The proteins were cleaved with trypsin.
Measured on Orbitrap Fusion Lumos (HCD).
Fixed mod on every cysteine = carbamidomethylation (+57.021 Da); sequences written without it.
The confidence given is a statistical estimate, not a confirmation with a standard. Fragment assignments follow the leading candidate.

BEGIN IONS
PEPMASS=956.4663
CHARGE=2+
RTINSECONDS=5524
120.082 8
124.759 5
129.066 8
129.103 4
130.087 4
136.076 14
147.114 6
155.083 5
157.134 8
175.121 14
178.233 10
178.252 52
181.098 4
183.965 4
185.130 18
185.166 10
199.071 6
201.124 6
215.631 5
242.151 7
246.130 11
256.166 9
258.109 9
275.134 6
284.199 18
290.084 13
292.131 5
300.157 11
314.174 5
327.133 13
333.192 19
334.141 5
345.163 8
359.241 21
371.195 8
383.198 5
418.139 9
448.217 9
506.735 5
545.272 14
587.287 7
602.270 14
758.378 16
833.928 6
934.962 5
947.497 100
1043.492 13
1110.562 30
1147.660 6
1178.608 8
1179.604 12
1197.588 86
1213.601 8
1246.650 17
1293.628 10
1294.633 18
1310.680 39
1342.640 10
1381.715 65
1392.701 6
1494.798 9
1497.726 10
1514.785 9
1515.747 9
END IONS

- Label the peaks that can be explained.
  175.12 is y1 | 359.24 is y3 | 947.50 is y9 | 1110.56 is y10 | 1197.59 is y11 | 1310.68 is y12 | 1381.72 is y13 | 1494.80 is y14 | 129.07 is b2 | 258.11 is b3 | 418.14 is b4 | 155.08 is int(PG) | 157.13 is int(IA-CO) | 185.13 is int(IA) | 201.12 is int(IS) | 290.08 is int(EC) | 300.16 is int(ADL) | 345.16 is int(CIA) | 371.20 is int(ADLA) | 120.08 is Imm-F | 136.08 is Imm-Y

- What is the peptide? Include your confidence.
  GAECIAISYPGFTADLAR
P(correct): 0.99
Could also be: none found

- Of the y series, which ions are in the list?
  y1, y3, y9, y10, y11, y12, y13 and y14.